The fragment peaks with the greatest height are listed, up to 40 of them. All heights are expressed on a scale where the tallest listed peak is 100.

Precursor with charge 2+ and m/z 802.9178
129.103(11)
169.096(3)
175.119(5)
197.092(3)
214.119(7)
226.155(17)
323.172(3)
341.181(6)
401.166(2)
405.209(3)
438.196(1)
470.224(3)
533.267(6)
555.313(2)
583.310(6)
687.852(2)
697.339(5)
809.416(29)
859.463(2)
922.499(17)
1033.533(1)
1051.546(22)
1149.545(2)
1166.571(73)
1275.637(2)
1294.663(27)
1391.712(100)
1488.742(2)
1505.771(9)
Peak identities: y1 175.119; b2-NH3 197.092; b2 214.119; internal-PK 226.155; internal-PKD 341.181; y3 405.209; internal-PKDE 470.224; y4 533.267; internal-PKDEI 583.310; y11-NH3^2 687.852; y6 809.416; y7 922.499; y8-H2O 1033.533; y8 1051.546; y9-NH3 1149.545; y9 1166.571; y10 1294.663; y11 1391.712; y12-NH3 1488.742; y12 1505.771
Suggested sequence: VNPKDEILYQTER
Chance of being right: 99%
Modifications: none | Elemental formula: C70H113N19O24 | Calculated mass: 1603.8206 Da | Protein: Malectin-B (LOC113506174, A0A7E5WVG6) | Observed mass: 1603.821 Da

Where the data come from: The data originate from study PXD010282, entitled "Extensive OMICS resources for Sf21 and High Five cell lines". Organisms in this study: Spodoptera frugiperda and Trichoplusia ni. Recorded for this sample: strain: High Five; material: cells; extract: tryptic peptides, high pH reversed-phase prefractionated; method: MaxQuant Andromeda peak list, HCD FTMS. For digestion, trypsin was used. Peaks come from MaxQuant's processed lists, in which most multiply charged fragments are given as 1+.